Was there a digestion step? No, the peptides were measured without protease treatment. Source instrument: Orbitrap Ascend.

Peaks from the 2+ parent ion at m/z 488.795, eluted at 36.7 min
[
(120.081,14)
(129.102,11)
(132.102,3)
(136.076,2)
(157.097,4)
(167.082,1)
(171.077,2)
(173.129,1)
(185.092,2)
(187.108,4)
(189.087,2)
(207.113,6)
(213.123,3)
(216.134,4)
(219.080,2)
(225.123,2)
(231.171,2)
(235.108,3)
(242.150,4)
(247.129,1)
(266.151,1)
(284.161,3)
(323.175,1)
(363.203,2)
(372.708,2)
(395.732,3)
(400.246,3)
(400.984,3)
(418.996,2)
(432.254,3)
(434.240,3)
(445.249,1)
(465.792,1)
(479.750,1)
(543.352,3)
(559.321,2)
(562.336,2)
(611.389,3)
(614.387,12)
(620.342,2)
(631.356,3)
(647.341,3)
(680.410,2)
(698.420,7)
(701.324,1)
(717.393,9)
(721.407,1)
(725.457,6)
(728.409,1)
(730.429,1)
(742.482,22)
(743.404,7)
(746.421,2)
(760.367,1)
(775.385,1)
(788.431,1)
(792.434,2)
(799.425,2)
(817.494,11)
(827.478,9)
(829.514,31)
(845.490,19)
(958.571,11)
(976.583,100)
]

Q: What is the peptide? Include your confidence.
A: FSKAKPSVL
Confidence: 99%

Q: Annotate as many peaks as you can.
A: Imm-F at 120.081; y(1) at 132.102; a(2) at 207.113; y(2) at 231.171; b(2) at 235.108; int. PSV-H2O at 266.151; int. PSV at 284.161; b(3) at 363.203; b(4) at 434.240; y(5) at 543.352; b(5) at 562.336; y(6) at 614.387; y(7)-NH3 at 725.457; b(7)-H2O at 728.409; y(7) at 742.482; b(7) at 746.421; a(8) at 817.494; b(8)-H2O at 827.478; y(8) at 829.514; b(8) at 845.490; parent at 976.583